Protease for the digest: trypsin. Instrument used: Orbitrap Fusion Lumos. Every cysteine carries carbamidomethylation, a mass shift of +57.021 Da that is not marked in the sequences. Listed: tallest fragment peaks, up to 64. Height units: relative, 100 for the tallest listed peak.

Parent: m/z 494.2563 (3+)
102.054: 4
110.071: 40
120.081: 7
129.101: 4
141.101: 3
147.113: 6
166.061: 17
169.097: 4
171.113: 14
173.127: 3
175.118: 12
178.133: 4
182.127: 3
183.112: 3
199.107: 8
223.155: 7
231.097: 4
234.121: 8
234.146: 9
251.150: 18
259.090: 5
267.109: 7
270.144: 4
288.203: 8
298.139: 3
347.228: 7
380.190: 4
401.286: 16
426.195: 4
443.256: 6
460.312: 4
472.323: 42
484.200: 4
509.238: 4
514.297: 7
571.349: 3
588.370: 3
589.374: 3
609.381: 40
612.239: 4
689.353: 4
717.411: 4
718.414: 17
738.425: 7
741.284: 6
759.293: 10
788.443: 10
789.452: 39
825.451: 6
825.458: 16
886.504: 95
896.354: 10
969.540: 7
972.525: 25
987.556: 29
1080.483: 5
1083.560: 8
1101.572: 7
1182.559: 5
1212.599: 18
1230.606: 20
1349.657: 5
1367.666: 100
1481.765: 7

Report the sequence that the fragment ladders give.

Precursor at m/z 494.2563 and 3+, hence neutral mass 1479.747 Da.

Reading the y ions from the C-terminus, with water plus a proton (19.018) as the start:
y1 175.118: +156.100 = R
y2 288.203: +113.085 = L/I
y3 401.286: +113.083 = L/I
y4 472.323: +71.037 = A
y5 609.381: +137.058 = H
y6 738.425: +129.044 = E
y7 825.458: +87.033 = S
y8 972.525: +147.067 = F
y9 1101.572: +129.047 = E
y10 1230.606: +129.034 = E
y11 1367.666: +137.060 = H
The last y ion falls 113.09 short of MH+, which corresponds to L/I

b series, N-terminal residue first, counted from a proton (1.007):
b2 251.150: +250.143 = maybe H + L/I; order not shown
b3 380.190: +129.040 = E
b4 509.238: +129.048 = E
b? 1080.483: +571.245 = a stretch of undetermined residues
From the final b ion to the full peptide (MH+, water subtracted): 382.26 = a stretch of undetermined residues

The matching peptide is IHEEFSEHALLR; 1479.747 Da is its calculated mass. The ladders do not distinguish L from I.

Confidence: almost certain
Marked peaks:
imm E	102.05
imm H	110.07
imm F	120.08
y_1	175.12
a_2	223.16
int(EE-28)	231.10
b_2	251.15
int(EE)	259.09
int(HE)	267.11
y_2	288.20
b_3	380.19
y_3	401.29
y_4	472.32
b_4	509.24
y_5	609.38
y_6	738.43
y_7	825.46
y_8	972.53
b_9	1080.48
y_9-18	1083.56
y_9	1101.57
y_10-18	1212.60
y_10	1230.61
y_11-18	1349.66
y_11	1367.67